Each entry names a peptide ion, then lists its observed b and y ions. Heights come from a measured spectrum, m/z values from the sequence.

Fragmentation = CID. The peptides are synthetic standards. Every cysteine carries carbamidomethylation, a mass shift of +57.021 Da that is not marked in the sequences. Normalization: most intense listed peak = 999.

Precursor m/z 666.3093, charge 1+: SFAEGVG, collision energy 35
306.145|20 <b3>
361.172|30 <y4>
432.209|40 <y5>
435.187|70 <b4>
492.209|60 <b5>
591.277|999 <b6>

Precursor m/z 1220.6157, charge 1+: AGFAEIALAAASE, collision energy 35
589.298|30 <b6>
632.325|30 <y7>
660.335|80 <b7>
745.409|40 <y8>
773.419|210 <b8>
844.456|579 <b9>
915.493|879 <b10>
945.489|40 <y10>
986.531|999 <b11>
1073.563|629 <b12>
1149.579|50 <y12>

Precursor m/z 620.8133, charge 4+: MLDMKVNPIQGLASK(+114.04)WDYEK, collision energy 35
245.132|80 <b2>
360.159|20 <b3>
370.666|10 <y5^2+>
439.219|40 <y3>
465.233|90 <b8^2+>
491.199|10 <b4>
491.735|40 <y6^2+>
521.775|20 <b9^2+>
535.251|50 <y7^2+>
550.282|90 <y13^3+>
554.246|50 <y4>
570.770|40 <y8^2+>
580.976|20 <b15^3+>
585.804|50 <b10^2+>
588.297|40 <y14^3+>
655.822|50 <y10^2+>
664.018|40 <y16^3+>
681.345|10 <b17^3+>
706.375|20 <b13^2+>
707.698|170 <y17^3+>
718.363|10 <b6>
719.852|210 <y11^2+>
735.699|10 <b18^3+>
740.325|170 <y5>
746.040|999 <y18^3+>
776.394|10 <y12^2+>
778.713|10 <b19^3+>
783.735|729 <y19^3+>
824.920|60 <y13^2+>
832.406|30 <b7>
881.942|20 <y14^2+>
931.476|40 <y15^2+>
982.463|20 <y6>
1069.495|30 <y7>
1140.532|20 <y8>

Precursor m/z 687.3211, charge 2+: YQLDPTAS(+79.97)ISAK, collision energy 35
218.150|130 <y2>
292.129|859 <b2>
305.182|130 <y3>
328.654|20 <y6^2+>
379.178|20 <y7^2+>
405.213|180 <b3>
418.266|100 <y4>
427.705|70 <y8^2+>
485.218|50 <y9^2+>
520.240|619 <b4>
541.760|150 <y10^2+>
585.264|150 <y5>
605.789|120 <y11^2+>
617.293|110 <b5>
656.302|220 <y6>
718.341|40 <b6>
757.349|160 <y7>
789.378|80 <b7>
854.402|999 <y8>
956.376|10 <b8>
969.429|430 <y9>
1069.460|20 <b9>
1082.513|719 <y10>
1156.492|90 <b10>
1227.529|60 <b11>

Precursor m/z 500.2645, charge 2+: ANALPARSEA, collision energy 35
186.087|60 <b2>
257.124|230 <b3>
315.664|20 <y6^2+>
370.208|350 <b4>
372.206|20 <y7^2+>
391.219|20 <b8^2+>
407.725|10 <y8^2+>
455.741|350 <b9^2+>
462.231|30 <y4>
464.746|180 <y9^2+>
467.261|30 <b5>
533.268|10 <y5>
630.321|999 <y6>
694.399|20 <b7>
743.405|100 <y7>
781.432|10 <b8>
814.442|60 <y8>

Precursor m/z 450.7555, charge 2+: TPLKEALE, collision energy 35
148.060|310 <y1>
199.108|150 <b2>
220.647|10 <b4^2+>
261.145|170 <y2>
285.168|20 <b5^2+>
295.163|40 <y5^2+>
312.192|130 <b3>
320.687|50 <b6^2+>
332.182|30 <y3>
351.705|90 <y6^2+>
377.229|200 <b7^2+>
400.232|999 <y7^2+>
440.287|60 <b4>
461.224|20 <y4>
569.329|40 <b5>
589.319|270 <y5>
640.366|200 <b6>
702.403|509 <y6>
753.451|799 <b7>
799.456|70 <y7>